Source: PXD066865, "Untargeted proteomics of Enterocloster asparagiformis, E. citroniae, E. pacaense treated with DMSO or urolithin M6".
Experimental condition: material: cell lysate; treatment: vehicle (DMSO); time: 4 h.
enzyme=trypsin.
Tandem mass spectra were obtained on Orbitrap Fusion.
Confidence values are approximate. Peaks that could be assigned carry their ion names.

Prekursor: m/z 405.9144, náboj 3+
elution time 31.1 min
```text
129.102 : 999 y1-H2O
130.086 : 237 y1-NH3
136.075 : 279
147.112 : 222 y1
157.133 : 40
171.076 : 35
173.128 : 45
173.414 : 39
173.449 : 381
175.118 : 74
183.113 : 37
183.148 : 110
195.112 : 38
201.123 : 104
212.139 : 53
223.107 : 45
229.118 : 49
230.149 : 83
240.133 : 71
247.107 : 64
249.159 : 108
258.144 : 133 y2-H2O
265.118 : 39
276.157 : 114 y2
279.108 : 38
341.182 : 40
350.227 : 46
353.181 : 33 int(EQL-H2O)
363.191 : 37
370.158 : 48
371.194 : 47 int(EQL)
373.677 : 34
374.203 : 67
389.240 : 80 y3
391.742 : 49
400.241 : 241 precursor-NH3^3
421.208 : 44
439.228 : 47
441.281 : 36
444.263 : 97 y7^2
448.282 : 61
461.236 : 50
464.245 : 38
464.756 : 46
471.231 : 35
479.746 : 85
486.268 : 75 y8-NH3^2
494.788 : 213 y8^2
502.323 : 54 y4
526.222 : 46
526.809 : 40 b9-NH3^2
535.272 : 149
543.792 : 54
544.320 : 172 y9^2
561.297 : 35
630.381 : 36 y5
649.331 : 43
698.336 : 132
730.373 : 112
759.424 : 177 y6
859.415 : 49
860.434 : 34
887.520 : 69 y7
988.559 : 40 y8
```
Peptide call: KVTKEQLIEK
Confidence in the match: 99%
Not ruled out: none close
Molecular formula: C54H98N14O17 | Calculated monoisotopic mass: 1214.7234 Da | Matched intensity: 49% | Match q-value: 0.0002 | Order not shown by the fragments: none